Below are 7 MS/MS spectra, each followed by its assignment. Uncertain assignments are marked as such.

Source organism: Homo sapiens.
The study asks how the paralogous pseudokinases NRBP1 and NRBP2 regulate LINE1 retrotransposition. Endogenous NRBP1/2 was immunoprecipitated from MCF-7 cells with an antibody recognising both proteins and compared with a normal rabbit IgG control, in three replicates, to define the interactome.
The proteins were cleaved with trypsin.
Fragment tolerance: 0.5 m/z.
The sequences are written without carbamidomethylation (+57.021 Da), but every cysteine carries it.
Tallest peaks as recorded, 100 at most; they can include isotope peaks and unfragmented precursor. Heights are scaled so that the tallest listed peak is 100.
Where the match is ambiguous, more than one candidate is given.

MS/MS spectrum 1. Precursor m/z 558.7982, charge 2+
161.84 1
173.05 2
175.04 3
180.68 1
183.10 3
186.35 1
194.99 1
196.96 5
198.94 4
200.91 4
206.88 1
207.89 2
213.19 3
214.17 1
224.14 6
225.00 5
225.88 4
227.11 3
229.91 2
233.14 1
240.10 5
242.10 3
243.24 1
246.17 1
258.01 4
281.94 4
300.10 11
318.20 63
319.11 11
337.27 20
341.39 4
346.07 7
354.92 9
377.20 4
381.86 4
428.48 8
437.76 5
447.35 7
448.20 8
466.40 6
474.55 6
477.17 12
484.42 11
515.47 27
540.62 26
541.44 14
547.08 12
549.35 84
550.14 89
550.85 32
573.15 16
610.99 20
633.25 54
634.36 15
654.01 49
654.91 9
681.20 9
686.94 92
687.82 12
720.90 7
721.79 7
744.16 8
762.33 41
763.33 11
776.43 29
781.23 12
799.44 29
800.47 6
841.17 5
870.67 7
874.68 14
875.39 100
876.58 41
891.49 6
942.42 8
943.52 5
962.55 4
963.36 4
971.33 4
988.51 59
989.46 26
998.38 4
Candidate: KLLEGEEE[+14.0157]R (confidence 0.90)
Chemical formula: C47H81N13O18
Error: -0.4 ppm
Fragment ions: 175.04 = y1; 224.14 = b2-H2O; 242.10 = b2; 300.10 = y2-H2O; 318.20 = y2; 337.27 = b3-H2O; 381.86 = y6++; 447.35 = y3; 466.40 = b4-H2O; 484.42 = b4; 550.14 = precursor-H2O++; 633.25 = y5; 634.36 = y5 iso1; 762.33 = y6; 763.33 = y6 iso1; 799.44 = b7; 800.47 = b7 iso1; 875.39 = y7; 876.58 = y7 iso1; 942.42 = b8; 943.52 = b8 iso1; 988.51 = y8; 989.46 = y8 iso1

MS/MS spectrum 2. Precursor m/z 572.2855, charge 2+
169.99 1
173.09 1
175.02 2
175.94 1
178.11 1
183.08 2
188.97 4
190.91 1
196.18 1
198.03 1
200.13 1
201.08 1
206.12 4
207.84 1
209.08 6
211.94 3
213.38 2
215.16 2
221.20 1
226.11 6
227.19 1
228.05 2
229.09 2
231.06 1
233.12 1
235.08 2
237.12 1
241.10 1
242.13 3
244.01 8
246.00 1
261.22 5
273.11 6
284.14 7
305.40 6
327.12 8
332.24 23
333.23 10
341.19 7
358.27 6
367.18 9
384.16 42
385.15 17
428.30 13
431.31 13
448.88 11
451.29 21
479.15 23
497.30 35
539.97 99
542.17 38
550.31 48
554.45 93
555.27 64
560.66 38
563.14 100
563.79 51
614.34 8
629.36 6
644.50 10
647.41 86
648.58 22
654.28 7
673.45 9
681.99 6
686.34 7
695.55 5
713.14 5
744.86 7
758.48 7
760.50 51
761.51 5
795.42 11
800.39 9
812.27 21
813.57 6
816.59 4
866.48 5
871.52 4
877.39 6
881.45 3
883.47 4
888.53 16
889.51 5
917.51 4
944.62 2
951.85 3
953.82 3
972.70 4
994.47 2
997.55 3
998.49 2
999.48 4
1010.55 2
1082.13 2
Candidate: [+26.0157]-DNQLSEVANK (confidence 0.40)
Fragment ions: 228.05 = a2; 261.22 = y2; 332.24 = y3; 367.18 = b3-NH3; 384.16 = b3; 431.31 = y4; 479.15 = b4-H2O; 497.30 = b4; 563.14 = precursor-H2O++; 629.36 = y6-H2O; 647.41 = y6; 648.58 = y6 iso1; 760.50 = y7; 761.51 = y7 iso1; 795.42 = b7-NH3; 866.48 = b8-NH3; 871.52 = y8-NH3; 883.47 = b8; 888.53 = y8; 889.51 = y8 iso1; 997.55 = b9; 998.49 = b9 iso1

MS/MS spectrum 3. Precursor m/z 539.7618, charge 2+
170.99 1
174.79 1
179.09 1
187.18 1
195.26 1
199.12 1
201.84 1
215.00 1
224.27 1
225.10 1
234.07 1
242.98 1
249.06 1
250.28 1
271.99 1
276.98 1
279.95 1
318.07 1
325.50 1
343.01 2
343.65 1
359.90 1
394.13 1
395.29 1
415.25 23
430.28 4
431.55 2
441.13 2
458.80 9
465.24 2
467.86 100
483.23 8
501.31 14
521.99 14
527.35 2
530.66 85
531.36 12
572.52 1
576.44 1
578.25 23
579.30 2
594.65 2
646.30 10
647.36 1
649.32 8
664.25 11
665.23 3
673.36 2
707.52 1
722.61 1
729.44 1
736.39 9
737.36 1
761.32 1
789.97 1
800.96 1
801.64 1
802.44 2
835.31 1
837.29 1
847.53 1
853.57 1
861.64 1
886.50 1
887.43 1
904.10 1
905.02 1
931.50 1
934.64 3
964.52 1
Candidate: GSPTSAYPE[+14.0157]R (confidence 0.90)
Chemical formula: C46H71N13O17
Error: -0.0 ppm
Taxon: Homo sapiens
Fragment ions: 343.01 = b4; 415.25 = y3; 430.28 = b5; 458.80 = y8-H2O++; 467.86 = y8++; 483.23 = b6-H2O; 501.31 = b6; 530.66 = precursor-H2O++; 578.25 = y4; 579.30 = y4 iso1; 646.30 = b7-H2O; 647.36 = b7-H2O iso1; 649.32 = y5; 664.25 = b7; 665.23 = b7 iso1; 736.39 = y6; 737.36 = y6 iso1; 934.64 = y8

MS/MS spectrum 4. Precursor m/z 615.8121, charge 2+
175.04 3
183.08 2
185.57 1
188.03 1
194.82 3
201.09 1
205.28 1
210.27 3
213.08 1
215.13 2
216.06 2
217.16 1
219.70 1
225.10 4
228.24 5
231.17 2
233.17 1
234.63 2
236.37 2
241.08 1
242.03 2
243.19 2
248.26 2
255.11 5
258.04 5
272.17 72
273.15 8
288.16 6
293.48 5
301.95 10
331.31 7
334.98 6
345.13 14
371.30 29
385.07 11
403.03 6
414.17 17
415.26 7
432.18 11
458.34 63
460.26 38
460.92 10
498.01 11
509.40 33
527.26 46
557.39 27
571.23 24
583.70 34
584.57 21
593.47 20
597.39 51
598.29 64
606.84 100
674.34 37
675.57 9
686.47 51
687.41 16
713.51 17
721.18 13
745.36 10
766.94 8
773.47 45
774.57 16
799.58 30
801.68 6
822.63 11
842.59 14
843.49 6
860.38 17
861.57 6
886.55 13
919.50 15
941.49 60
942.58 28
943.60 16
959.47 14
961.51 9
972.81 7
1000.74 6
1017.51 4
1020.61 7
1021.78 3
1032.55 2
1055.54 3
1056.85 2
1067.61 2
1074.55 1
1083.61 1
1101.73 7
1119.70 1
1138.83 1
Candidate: [+26.0157]-M[+15.9949]GGGSIEVSVPR (confidence 0.90)
Error: +1.8 ppm
Taxon: Homo sapiens
Fragment ions: 175.04 = y1; 213.08 = b2-H2O; 231.17 = b2; 255.11 = y2-NH3; 272.17 = y2; 288.16 = b3; 345.13 = b4; 371.30 = y3; 414.17 = b5-H2O; 415.26 = b5-H2O iso1; 432.18 = b5; 458.34 = y4; 527.26 = b6-H2O; 557.39 = y5; 606.84 = precursor-H2O++; 674.34 = b7; 686.47 = y6; 687.41 = y6 iso1; 773.47 = b8; 774.57 = b8 iso1; 799.58 = y7; 860.38 = b9; 861.57 = b9 iso1; 886.55 = y8; 941.49 = b10-H2O; 942.58 = b10-H2O iso1; 943.60 = y9; 959.47 = b10; 1000.74 = y10

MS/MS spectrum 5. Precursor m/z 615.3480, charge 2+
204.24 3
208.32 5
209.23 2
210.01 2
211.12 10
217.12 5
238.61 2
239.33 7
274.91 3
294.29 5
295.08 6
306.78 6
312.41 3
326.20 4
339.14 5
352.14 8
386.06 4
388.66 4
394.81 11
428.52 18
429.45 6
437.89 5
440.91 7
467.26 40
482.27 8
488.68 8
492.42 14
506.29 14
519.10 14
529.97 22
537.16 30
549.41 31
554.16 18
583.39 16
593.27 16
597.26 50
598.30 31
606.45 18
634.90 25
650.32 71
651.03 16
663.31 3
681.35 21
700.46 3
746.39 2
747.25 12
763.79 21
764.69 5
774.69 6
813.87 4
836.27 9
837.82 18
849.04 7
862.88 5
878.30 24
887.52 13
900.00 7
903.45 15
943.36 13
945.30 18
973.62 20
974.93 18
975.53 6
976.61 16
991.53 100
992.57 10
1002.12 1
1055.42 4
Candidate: [+26.0157]-VILDLTPNYR (confidence 0.85)
Error: -0.1 ppm
Taxon: Homo sapiens
Fragment ions: 211.12 = a2; 239.33 = b2; 352.14 = b3; 467.26 = b4; 549.41 = y4; 606.45 = precursor-H2O++; 650.32 = y5; 663.31 = b6-H2O; 681.35 = b6; 746.39 = y6-NH3; 878.30 = y7; 991.53 = y8; 992.57 = y8 iso1; 1055.42 = b9

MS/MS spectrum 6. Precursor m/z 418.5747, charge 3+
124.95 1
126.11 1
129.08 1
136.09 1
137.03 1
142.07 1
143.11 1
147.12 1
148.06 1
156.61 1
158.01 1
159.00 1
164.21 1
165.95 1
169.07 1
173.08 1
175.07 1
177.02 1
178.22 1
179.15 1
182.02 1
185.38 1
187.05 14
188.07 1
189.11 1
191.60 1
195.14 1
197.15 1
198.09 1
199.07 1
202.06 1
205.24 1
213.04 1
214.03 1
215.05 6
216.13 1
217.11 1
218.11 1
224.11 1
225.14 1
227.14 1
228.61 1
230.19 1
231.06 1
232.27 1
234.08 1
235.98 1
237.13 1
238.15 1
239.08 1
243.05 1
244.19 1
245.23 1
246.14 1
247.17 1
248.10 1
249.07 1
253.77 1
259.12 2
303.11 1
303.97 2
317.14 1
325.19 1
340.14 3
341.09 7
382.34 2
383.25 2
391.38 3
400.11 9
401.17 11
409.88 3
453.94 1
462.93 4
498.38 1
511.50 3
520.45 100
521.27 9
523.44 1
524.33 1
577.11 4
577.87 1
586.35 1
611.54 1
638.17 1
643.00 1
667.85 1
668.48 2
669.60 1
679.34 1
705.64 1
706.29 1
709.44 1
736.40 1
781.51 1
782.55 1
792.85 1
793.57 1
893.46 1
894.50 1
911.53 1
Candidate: TLDE[+14.0157]LGIHLTK (confidence 0.85)
Chemical formula: C56H96N14O18
Error: -0.3 ppm
Taxon: Homo sapiens
Fragment ions: 187.05 = a2; 215.05 = b2; 382.34 = y7-H2O++; 391.38 = y7++; 462.93 = y8++; 511.50 = y9-H2O++; 520.45 = y9++; 577.11 = y10++

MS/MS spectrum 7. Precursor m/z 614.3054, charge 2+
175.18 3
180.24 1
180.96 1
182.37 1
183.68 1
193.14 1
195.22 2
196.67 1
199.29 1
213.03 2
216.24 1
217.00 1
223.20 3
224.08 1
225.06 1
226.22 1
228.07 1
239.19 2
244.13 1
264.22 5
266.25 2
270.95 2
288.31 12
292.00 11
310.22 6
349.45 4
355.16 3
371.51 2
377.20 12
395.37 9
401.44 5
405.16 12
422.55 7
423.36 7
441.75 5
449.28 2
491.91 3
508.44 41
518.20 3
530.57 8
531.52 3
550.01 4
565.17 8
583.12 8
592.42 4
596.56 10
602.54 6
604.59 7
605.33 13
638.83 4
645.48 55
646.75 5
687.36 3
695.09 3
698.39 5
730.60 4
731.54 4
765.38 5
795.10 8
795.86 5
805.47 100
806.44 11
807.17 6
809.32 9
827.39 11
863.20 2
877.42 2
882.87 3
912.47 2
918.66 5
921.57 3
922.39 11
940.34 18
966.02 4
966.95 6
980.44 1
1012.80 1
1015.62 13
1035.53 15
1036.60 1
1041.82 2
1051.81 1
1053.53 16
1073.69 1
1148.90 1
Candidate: [+26.0157]-EGPLCDELIR (confidence 0.80)
Fragment ions: 175.18 = y1; 288.31 = y2; 310.22 = b3; 395.37 = a4; 401.44 = y3; 405.16 = b4-H2O; 423.36 = b4; 508.44 = y8++; 530.57 = y4; 531.52 = y4 iso1; 605.33 = precursor-H2O++; 645.48 = y5; 698.39 = b6; 805.47 = y6; 806.44 = y6 iso1; 809.32 = b7-H2O; 827.39 = b7; 912.47 = a8; 918.66 = y7; 922.39 = b8-H2O; 940.34 = b8; 1015.62 = y8; 1035.53 = b9-H2O; 1036.60 = b9-H2O iso1; 1053.53 = b9